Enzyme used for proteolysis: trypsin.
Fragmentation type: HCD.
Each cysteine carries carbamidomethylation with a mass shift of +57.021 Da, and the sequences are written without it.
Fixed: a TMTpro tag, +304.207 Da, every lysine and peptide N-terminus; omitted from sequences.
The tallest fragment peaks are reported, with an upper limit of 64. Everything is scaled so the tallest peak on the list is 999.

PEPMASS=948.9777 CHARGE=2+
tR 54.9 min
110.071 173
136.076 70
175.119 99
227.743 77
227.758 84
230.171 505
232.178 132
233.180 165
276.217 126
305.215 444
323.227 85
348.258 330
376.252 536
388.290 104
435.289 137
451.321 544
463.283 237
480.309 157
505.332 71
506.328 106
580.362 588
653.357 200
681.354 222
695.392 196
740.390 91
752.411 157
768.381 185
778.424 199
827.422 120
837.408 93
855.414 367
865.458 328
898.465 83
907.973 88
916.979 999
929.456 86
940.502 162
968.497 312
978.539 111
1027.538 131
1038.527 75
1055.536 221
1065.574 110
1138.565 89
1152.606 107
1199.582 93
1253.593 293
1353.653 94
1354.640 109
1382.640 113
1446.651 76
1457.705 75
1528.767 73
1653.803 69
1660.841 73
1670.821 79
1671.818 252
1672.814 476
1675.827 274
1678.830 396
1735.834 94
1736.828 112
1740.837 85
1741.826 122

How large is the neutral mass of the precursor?
1895.941 Da; that is (m/z − 1.00728) times 2.

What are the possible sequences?
ASW(diox)SSLSM(ox)DEK [strong, 90%]

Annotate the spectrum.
{"916.98": "parent-CH4SO++", "580.36": "y2+", "451.32": "y1+", "376.25": "b1+", "305.22": "intact tag", "855.41": "b5+", "348.26": "a1+", "865.46": "y5-CH4SO+", "968.50": "b6+", "1253.59": "b9-CH4SO+", "463.28": "b2+", "681.35": "b3+", "1055.54": "b7+", "653.36": "a3+", "778.42": "y4-CH4SO+", "695.39": "y3+", "768.38": "b4+", "940.50": "a6+", "435.29": "a2+", "1027.54": "a7+", "827.42": "a5+", "1382.64": "b10-CH4SO+", "978.54": "y6-CH4SO+", "1065.57": "y7-CH4SO+", "1152.61": "y8-CH4SO+", "837.41": "b5-H2O+", "1199.58": "y8-NH3+", "740.39": "a4+", "1138.57": "b8-CH4SO+", "929.46": "y5+", "1446.65": "b10+", "1457.71": "y10-CH4SO+"}

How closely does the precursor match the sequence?
m/z (calc) = 948.9789; error = -1.2 ppm.

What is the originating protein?
Cytochrome c oxidase subunit 4 isoform 1, mitochondrial (COX4I1, P13073), residues 68 to 78.

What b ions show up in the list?
b1, b2, b3, b4, b5, b6, b7 and b10.